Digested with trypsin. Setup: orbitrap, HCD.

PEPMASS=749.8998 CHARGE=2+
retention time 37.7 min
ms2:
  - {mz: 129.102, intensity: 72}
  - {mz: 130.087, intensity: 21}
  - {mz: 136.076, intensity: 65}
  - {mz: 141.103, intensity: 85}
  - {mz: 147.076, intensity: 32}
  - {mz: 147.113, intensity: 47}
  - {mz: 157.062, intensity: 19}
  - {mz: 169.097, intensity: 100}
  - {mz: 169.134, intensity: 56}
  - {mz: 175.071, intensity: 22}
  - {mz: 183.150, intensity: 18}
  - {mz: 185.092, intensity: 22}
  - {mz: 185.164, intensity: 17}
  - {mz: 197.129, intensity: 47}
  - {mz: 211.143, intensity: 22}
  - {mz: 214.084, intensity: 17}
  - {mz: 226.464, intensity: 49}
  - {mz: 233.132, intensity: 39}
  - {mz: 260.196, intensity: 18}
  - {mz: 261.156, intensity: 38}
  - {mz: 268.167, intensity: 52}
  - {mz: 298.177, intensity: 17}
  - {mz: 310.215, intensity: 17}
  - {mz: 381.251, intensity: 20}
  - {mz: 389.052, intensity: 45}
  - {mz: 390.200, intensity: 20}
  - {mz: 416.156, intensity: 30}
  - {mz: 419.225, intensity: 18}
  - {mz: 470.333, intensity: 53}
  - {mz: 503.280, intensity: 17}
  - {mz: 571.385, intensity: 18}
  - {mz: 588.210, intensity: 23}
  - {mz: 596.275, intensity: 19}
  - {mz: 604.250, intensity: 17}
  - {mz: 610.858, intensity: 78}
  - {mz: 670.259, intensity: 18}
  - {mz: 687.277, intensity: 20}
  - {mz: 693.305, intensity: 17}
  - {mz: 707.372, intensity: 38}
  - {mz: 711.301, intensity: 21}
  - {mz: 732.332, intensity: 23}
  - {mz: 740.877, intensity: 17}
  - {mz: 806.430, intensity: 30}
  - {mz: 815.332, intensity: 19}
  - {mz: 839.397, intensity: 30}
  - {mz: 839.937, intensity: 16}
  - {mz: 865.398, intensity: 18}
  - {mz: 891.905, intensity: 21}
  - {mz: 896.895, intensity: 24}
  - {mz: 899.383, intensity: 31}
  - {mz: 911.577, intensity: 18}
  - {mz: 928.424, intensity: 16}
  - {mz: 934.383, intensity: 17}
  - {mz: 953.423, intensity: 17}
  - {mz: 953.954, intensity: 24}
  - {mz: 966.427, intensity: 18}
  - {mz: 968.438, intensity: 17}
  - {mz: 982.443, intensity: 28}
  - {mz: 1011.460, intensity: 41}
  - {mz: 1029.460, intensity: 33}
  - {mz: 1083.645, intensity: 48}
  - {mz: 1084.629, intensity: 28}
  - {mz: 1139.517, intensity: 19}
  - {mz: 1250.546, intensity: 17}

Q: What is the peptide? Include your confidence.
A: YDHGDVAGLTPLLK
Confidence in the match: 0.99
Other contenders: none in contention

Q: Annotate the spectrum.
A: 129.102 (y(1)-H2O) | 130.087 (y(1)-NH3) | 136.076 (imm. Y) | 147.113 (y(1)) | 260.196 (y(2)) | 416.156 (b(3)) | 470.333 (y(4)) | 571.385 (y(5)) | 588.210 (b(5)) | 610.858 (y(12)++) | 687.277 (b(6)) | 815.332 (b(8)) | 911.577 (y(9)) | 928.424 (b(9)) | 1011.460 (b(10)-H2O) | 1029.460 (b(10)) | 1083.645 (y(11))